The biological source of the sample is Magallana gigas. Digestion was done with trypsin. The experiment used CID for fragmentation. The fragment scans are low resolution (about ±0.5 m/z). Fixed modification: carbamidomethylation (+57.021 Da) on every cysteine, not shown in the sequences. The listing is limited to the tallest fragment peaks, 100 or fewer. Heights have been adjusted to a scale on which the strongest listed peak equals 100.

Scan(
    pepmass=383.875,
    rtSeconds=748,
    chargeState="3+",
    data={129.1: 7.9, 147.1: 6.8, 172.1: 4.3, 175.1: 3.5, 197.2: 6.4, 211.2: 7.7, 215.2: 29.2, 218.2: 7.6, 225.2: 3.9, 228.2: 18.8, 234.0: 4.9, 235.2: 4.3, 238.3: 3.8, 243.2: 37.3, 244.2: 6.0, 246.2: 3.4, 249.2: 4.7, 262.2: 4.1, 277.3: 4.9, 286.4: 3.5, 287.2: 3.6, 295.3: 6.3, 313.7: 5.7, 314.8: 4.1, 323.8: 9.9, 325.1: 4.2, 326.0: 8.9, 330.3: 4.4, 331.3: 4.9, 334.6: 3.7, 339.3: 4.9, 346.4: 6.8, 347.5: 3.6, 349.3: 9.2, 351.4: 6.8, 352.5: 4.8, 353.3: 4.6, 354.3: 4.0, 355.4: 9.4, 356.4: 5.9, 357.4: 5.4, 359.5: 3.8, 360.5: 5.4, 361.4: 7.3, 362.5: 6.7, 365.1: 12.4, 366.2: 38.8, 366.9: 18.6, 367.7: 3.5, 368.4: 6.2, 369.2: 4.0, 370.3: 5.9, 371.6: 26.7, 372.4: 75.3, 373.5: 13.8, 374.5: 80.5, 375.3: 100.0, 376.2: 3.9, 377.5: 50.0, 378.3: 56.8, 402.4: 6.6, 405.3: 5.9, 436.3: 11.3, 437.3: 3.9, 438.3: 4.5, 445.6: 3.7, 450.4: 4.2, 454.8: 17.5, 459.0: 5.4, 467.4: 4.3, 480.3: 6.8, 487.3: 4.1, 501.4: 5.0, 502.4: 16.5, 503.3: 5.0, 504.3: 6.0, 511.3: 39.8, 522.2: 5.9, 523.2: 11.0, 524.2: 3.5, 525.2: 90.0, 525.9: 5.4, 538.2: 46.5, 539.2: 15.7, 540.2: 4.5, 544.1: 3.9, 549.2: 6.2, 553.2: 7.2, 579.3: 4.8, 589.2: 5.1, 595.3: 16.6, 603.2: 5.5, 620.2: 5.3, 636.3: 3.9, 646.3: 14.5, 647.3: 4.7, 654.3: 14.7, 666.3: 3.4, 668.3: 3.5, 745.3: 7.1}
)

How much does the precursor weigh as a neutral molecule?
1148.603 Da. Working: subtract the proton mass 1.00728 from the m/z, then multiply by 3.

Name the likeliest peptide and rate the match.
* KLYVGSMHSK	99%

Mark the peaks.
y6++ = 323.8 | a3+ = 377.5 | precursor-H2O+++ = 378.3 | b3+ = 405.3 | y8++ = 454.8 | y4+ or b9++ = 502.4 | y9++ = 511.3 | y6+ = 646.3 | y6+ iso1 = 647.3

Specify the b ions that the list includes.
b3.

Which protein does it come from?
ATPase subunit 6 (Q9T7K7), residues 45 to 54 (other genes whose proteins hold it: 2).

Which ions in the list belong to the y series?
y6, y8 and y9.